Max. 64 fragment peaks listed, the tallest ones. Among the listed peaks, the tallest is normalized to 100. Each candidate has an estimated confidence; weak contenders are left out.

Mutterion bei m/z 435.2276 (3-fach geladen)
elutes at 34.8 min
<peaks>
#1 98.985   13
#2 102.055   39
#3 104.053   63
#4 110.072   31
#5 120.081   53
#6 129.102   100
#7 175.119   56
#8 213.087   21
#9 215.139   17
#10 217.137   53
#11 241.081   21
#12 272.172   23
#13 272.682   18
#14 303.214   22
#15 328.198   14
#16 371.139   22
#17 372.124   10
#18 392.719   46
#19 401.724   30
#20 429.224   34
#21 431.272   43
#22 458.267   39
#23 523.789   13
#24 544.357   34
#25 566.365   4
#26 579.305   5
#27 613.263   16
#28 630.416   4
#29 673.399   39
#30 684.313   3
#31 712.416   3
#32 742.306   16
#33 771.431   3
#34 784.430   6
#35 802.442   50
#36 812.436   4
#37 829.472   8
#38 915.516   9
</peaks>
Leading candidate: QEMIEELQKR - confident, 99%
Modifications: none
Error: +0.6 ppm
Share of listed intensity explained: 65%
Cleavages seen: 8 of 9
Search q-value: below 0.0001
Protein match: General transcription and DNA repair factor IIH helicase/translocase subunit XPB (Ercc3, P49135)
Residues: 275-284
Assigned peaks: immonium E at 102.055; immonium M at 104.053; y1 at 175.119; b2-NH3 at 241.081; y4 2+ at 272.682; y2 at 303.214; y5-H2O 2+ at 328.198; b3-H2O at 371.139; b3-NH3 at 372.124; y6-H2O 2+ at 392.719; y6 2+ at 401.724; parent-H2O 3+ at 429.224; y3 at 431.272; y7 2+ at 458.267; y8 2+ at 523.789; y4 at 544.357; y9-H2O 2+ at 579.305; b5-H2O at 613.263; y5 at 673.399; b6-H2O at 742.306; y6-H2O at 784.430; y6 at 802.442

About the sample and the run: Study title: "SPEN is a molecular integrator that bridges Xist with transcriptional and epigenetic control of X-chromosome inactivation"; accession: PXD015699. This sample is of Mus musculus origin. The digestion used trypsin. Peptides were fragmented with HCD and the spectra were recorded on Q Exactive HF-X.